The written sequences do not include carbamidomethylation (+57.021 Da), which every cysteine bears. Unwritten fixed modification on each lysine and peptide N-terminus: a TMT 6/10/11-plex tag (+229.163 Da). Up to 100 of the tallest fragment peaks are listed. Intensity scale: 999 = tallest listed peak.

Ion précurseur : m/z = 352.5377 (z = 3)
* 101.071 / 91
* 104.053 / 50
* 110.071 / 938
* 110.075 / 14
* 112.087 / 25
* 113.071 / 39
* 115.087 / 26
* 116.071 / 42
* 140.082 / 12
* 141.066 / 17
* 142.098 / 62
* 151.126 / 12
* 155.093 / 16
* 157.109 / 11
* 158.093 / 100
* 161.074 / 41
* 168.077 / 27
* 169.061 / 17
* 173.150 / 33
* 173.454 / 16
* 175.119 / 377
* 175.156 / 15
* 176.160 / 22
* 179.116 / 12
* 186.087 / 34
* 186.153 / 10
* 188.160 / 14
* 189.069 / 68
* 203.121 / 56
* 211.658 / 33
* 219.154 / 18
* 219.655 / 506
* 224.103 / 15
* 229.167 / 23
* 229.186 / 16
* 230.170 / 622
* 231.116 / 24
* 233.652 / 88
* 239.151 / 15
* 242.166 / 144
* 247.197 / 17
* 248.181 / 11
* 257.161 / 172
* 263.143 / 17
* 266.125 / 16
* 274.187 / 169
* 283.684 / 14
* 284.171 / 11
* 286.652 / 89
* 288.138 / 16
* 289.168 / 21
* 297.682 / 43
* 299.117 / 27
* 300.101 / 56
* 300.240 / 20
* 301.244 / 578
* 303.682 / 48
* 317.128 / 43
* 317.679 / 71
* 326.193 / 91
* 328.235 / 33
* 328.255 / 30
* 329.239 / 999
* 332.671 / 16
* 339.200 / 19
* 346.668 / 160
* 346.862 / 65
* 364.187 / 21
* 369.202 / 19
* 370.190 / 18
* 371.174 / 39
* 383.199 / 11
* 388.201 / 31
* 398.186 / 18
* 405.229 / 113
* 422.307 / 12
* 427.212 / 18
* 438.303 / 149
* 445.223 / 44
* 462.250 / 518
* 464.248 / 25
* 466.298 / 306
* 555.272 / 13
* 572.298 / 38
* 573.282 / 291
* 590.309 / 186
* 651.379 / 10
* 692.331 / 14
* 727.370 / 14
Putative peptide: VHQGMVR
Confidence: 0.99
Error: +0.4 ppm; Matched intensity: 77%; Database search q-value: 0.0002; Protein's organism: Homo sapiens; Precursor neutral mass: 1054.591 Da; Residues whose order the peaks leave open: none
Peak annotations: imm. Q (101.071), imm. M (104.053), imm. H (110.071), imm. R-17 (112.087), y_1-18 (157.109), y_1-17 (158.093), internal-GM-28 (161.074), y_1 (175.119), internal-QG (186.087), internal-GM (189.069), internal-MV-28 (203.121), cleaved tag (230.170), internal-MV (231.116), b_2^2 (233.652), y_2-17 (257.161), internal-HQ (266.125), y_2 (274.187), internal-GMV (288.138), b_3-17^2 (289.168), b_3^2 (297.682), a_1 (301.244), internal-QGM (317.128), b_4-17^2 (317.679), b_4^2 (326.193), b_1 (329.239), parent-17^3 (346.862), y_6^2 (364.187), b_5-17^2 (383.199), y_3-17 (388.201), y_3 (405.229), a_2 (438.303), y_4-17 (445.223), y_4 (462.250), b_2 (466.298), y_5-17 (573.282), y_5 (590.309), b_4 (651.379), y_6 (727.370)

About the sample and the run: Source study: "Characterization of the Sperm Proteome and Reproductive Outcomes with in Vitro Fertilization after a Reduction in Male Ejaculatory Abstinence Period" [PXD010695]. The sample derives from Homo sapiens. Conditions of this sample: material: sperm from semen; clinical group: normal. Protein cleavage by trypsin. Instrument: Orbitrap Fusion (fragmentation by HCD).